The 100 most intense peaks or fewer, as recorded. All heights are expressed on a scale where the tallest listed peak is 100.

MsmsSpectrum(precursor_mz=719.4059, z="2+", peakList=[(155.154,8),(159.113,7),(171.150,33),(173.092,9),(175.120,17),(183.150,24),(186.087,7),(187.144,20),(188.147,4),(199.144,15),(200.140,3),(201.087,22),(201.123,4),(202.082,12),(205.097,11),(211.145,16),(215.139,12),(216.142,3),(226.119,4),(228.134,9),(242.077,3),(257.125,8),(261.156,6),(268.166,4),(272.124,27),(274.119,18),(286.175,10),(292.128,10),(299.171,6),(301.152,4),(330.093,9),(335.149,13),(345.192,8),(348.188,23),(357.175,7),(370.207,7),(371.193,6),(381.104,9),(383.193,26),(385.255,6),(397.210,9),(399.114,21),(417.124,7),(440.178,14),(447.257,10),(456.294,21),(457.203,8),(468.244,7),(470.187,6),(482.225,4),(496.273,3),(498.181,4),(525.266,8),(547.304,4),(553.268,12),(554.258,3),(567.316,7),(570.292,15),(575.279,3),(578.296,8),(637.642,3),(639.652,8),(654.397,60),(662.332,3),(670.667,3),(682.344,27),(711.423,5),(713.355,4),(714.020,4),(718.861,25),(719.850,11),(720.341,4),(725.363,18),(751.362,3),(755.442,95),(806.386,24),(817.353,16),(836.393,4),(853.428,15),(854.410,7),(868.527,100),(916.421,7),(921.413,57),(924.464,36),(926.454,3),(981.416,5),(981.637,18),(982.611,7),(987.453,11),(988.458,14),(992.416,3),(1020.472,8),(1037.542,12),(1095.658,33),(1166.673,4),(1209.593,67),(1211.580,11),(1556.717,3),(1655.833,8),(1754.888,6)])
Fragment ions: a2+ (173.092); y1+ (175.120); b2+ (201.087); AAN internal (257.125); b3+ (272.124); ANL internal (299.171); AANL internal (370.207); TPTA internal (371.193); y3+ (385.255); b5-NH3+ (440.178); y4+ (456.294); b5+ (457.203); b6-NH3+ (553.268); b6+ (570.292); y6+ (654.397); y7+ (755.442); y8+ (868.527); y10+ (1095.658); y11+ (1166.673)
Putative IDs:
1. AEAANLITPTAPIR, 99%
PTMs: none
Calculated mass: 1436.7987 Da
Precursor mass error: -1.0 ppm
Bonds covered: 10 of 13
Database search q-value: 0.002
Protein match: allantoicase (SMACR_02497, A0A8S8ZGK0)
Organism: Sordaria macrospora
Observed mass: 1436.797 Da
Residues the ladder does not order: A1-E2, P9-T10, P12-I13

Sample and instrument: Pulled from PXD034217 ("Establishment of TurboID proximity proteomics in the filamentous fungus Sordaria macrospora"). The sample originates from Sordaria macrospora. Experimental condition: material: mycelium; medium: Sordaria Westergaard's medium with 50 nM biotin and 40 mg/L arginine; time: 4 days growth; treatment: biotin boost 10 µM, 30 min; extract: biotin affinity purification (Strep-Tactin). Proteolysis: trypsin. Instrument for these spectra: Q Exactive HF. Fragment m/z values are singly charged equivalents where a charge could be assigned, and as recorded otherwise.